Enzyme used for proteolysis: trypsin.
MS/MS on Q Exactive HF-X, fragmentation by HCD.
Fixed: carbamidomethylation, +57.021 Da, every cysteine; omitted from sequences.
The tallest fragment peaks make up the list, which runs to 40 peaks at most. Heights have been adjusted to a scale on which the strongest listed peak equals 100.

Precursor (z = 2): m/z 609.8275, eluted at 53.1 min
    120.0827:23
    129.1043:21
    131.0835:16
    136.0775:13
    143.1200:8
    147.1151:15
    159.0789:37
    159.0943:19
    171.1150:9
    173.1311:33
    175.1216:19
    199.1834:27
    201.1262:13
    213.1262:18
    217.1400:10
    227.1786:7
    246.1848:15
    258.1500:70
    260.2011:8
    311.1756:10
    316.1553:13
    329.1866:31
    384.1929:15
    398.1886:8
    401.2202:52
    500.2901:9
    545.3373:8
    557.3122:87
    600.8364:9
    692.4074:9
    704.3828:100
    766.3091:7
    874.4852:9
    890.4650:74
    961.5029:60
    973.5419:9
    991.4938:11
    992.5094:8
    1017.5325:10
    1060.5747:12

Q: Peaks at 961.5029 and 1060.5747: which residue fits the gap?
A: Gap: 99.0718 | Match: valine (V) | Residue mass: 99.0684

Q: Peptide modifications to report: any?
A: No, nothing to report.

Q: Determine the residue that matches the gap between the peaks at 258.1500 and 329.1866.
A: Delta = 71.0366; match: alanine (A) (residue mass 71.0371).

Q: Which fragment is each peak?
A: 175.1216 y1 +R, 401.2202 y3 +PE, 500.2901 y4 +V, 557.3122 y5 +G, 704.3828 y6 +F, 890.4650 y7 +W, 961.5029 y8 +A, 1060.5747 y9 +V, 159.0789 b2 +SA, 258.1500 b3 +V, 329.1866 b4 +A, 384.1929 y3-17, 311.1756 b4-18, 131.0835 a2, 143.1200 internal AV-28, 171.1150 internal AV, 120.0827 immonium F, 159.0943 immonium W

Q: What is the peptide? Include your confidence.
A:
1. SAVAWFGVPER - confident, 99%